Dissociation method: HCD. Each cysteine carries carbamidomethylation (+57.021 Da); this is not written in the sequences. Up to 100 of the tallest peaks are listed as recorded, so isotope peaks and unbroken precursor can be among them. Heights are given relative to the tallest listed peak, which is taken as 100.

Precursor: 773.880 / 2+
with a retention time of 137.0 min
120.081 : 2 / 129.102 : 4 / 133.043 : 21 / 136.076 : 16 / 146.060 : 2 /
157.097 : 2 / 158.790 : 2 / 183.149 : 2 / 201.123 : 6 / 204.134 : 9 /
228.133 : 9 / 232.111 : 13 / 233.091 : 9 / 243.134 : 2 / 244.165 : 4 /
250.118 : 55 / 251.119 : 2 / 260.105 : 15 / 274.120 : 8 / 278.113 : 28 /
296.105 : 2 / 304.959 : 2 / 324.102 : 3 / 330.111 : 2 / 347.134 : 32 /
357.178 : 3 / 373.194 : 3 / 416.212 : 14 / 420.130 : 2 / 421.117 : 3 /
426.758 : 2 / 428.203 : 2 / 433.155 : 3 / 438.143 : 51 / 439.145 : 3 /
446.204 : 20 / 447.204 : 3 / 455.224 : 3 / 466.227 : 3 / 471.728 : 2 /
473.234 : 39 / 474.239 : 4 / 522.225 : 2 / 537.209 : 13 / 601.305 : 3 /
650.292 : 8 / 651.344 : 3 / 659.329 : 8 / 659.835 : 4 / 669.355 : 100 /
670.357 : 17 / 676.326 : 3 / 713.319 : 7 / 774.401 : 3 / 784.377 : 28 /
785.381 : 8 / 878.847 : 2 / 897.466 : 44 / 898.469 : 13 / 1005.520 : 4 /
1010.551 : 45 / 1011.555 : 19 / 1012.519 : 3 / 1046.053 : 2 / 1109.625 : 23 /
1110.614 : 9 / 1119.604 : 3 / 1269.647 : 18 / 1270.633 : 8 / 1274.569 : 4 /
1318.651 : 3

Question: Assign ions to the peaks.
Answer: y2 = 204.13, y4 = 416.21, y5 = 473.23, y7 = 669.36, y8 = 784.38, y9 = 897.47, y10 = 1010.55, y11 = 1109.63, y12 = 1269.65, b2 = 278.11, b3 = 438.14, b4 = 537.21, b5 = 650.29, y1-18 = 129.10, y5-18 = 455.22, y7-18 = 651.34, b2-18 = 260.11, b3-18 = 420.13, b3-17 = 421.12, a2 = 250.12, int VG = 157.10, int YC-28 = 296.11, int YC = 324.10, int PVGPD = 466.23, C(cam) immonium = 133.04, Y immonium = 136.08, a2 isotope = 251.12, b3 isotope = 439.15, y5 isotope = 474.24, y7 isotope = 670.36, y8 isotope = 785.38, y9 isotope = 898.47, y10 isotope = 1011.56

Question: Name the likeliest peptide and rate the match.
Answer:
- NYCVILDPVGPDGK (99%)

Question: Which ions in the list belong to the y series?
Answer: y2, y4, y5, y7, y8, y9, y10, y11 and y12.

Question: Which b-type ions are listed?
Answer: b2, b3, b4 and b5.

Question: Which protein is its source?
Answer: Major vault protein (MVP, Q14764), residues 280 to 293.